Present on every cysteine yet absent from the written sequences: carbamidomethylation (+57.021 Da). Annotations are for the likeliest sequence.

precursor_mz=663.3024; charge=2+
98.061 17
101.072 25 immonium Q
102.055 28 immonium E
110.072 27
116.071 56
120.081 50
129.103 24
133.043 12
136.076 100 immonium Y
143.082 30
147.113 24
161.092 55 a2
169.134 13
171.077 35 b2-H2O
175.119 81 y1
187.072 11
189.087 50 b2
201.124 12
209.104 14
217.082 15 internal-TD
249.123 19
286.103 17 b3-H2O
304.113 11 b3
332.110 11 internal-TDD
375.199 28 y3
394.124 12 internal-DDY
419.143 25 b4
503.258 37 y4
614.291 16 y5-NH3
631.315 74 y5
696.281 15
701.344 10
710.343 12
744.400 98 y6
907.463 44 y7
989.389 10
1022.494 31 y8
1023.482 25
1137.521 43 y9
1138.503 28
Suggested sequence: STDDYLQQAER
How sure: confident, 99%
Next best: none
Modified residues: none
Chemical formula: C54H84N16O23
Theoretical neutral mass: 1324.5895 Da
Explained intensity: 67%
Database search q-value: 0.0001

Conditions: Enzyme: trypsin. These are HCD spectra.